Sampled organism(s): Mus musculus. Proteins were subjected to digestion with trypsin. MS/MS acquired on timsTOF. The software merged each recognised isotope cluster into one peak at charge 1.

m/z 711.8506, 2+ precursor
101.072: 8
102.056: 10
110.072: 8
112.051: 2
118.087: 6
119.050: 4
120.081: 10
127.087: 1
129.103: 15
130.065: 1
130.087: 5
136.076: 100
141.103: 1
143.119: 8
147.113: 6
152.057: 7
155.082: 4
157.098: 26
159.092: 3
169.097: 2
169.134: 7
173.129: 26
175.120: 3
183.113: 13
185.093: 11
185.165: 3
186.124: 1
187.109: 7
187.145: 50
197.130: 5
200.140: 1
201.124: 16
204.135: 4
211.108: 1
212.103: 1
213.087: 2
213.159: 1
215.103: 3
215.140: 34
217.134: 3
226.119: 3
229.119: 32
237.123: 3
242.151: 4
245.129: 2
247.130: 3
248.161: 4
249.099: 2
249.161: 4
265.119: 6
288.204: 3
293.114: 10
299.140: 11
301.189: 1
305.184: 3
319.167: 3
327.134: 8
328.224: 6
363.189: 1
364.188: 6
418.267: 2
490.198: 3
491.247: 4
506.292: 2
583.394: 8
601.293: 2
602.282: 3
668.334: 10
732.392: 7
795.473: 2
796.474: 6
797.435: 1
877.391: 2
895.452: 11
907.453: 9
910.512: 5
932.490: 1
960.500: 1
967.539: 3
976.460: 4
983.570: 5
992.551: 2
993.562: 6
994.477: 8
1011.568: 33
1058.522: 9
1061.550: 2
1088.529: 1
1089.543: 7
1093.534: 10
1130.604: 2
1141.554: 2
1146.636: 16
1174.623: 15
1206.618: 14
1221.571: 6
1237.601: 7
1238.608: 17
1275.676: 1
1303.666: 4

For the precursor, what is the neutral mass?
In daltons, 1421.687, from (m/z − 1.00728) × 2.

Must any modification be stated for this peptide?
No, none.

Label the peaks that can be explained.
F immonium (120.081) | y1-H2O (129.103) | y1-NH3 (130.087) | Y immonium (136.076) | y1 (147.113) | a2 (157.098) | b2 (185.093) | y2-H2O (186.124) | y2-NH3 (187.109) | y2 (204.135) | y3 (305.184) | y4 (418.267) | internal PNYD (490.198) | y12^2+ (668.334) | y8 (907.453) | y9 (994.477) | y10 (1141.554) | y11-NH3 (1221.571) | y11 (1238.608)

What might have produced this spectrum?
1) SPPFSPNYDLTGK	confident, 98%

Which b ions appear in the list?
b2.

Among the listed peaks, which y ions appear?
y1, y2, y3, y4, y8, y9, y10, y11 and y12.

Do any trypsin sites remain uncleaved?
No.